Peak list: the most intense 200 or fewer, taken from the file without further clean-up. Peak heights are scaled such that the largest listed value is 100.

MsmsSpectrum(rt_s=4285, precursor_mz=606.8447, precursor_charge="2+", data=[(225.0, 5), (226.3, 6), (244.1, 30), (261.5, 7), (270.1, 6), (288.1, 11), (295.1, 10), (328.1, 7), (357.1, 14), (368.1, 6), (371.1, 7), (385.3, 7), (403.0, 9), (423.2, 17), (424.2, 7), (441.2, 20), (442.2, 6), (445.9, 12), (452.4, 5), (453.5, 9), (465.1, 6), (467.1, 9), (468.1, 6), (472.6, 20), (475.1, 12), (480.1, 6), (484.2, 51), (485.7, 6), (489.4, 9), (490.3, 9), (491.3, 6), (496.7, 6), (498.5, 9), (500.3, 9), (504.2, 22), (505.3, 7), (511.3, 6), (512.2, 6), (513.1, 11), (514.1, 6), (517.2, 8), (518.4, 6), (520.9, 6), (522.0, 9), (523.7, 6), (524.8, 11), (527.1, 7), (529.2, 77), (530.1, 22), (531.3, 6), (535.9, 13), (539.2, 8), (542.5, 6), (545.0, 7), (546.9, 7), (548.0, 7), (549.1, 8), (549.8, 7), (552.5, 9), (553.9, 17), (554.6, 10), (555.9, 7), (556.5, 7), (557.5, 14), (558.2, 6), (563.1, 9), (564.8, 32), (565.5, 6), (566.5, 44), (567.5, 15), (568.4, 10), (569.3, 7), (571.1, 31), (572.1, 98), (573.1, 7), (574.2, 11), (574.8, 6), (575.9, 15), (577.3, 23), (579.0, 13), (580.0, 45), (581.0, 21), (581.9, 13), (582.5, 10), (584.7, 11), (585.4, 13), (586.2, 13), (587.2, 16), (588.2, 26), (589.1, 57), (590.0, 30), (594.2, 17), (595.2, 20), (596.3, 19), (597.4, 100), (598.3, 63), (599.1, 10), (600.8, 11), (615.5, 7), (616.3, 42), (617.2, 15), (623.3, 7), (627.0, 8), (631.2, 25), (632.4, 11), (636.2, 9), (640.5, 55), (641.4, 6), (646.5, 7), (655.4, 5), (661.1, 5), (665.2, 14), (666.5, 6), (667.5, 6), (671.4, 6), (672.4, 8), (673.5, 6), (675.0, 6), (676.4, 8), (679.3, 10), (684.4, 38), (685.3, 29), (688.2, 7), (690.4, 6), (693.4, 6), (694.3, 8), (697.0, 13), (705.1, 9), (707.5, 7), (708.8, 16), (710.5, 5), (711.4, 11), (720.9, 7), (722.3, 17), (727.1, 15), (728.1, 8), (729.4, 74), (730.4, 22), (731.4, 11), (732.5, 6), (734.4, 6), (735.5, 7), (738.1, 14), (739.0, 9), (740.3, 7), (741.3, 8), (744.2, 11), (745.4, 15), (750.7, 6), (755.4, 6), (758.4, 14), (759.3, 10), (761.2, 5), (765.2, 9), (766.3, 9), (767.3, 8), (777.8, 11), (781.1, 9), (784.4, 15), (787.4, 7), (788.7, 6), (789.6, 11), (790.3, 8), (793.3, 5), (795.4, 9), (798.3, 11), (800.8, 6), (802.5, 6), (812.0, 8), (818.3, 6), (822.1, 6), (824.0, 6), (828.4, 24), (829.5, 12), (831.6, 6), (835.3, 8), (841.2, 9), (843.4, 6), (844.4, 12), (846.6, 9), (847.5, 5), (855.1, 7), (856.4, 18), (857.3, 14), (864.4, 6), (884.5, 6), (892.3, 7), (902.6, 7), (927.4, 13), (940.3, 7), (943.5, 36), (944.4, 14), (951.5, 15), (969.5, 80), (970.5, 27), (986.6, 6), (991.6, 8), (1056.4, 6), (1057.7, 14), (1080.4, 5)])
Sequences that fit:
1. GVLDVISGDLPK	firm, 99%
Mods: none
Calculated monoisotopic mass: 1211.6762 Da
Precursor mass error: -1.1 ppm
Neutral mass: 1211.675 Da
Residues the ladder does not order: G1-L3, G8-D9, P11-K12
Peak labels: 244.1 y2, 270.1 b3, 357.1 y3 or a4, 385.3 b4, 484.2 b5, 511.3 y5-H2O, 529.2 y5, 530.1 y5 iso1, 616.3 y6, 617.2 y6 iso1, 684.4 b7, 711.4 y7-H2O, 729.4 y7, 730.4 y7 iso1, 828.4 y8, 829.5 y8 iso1, 856.4 b9, 943.5 y9, 944.4 y9 iso1, 951.5 b10-H2O, 969.5 b10, 970.5 b10 iso1

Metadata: The protein sample was treated with trypsin for digestion. Ion dissociation was performed by CID. Fragment tolerance: 0.5 m/z.